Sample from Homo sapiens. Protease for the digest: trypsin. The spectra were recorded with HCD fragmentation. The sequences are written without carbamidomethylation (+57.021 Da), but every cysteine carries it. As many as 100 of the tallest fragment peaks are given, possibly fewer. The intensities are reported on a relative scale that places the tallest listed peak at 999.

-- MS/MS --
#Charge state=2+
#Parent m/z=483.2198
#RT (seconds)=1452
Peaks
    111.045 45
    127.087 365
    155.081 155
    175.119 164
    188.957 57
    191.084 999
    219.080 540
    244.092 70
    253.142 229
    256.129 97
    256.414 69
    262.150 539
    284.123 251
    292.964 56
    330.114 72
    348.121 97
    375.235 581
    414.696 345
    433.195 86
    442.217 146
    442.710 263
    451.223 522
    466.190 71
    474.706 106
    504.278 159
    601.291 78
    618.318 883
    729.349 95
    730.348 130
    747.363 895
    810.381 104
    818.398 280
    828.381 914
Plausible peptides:
- M(ox)AENELSR | 0.99
Chemical formula: C37H64N12O16S | Error: -3.5 ppm | Backbone bonds with an ion: 7 of 7 | Protein match: DnaJ homolog subfamily C member 14 (DNAJC14, Q6Y2X3) | Residues: 508-515 | Neutral mass: 964.425 Da | Residues whose order the peaks leave open: none
Identified fragments: 155.081 b2-CH4SO+; 175.119 y1+; 191.084 a2+; 219.080 b2+; 244.092 EN internal; 262.150 y2+; 284.123 b3-CH4SO+; 330.114 b3-H2O+; 348.121 b3+; 375.235 y3+; 451.223 precursor-CH4SO++; 474.706 precursor-NH3++; 504.278 y4+; 601.291 y5-NH3+; 618.318 y5+; 729.349 y6-H2O+; 747.363 y6+; 818.398 y7+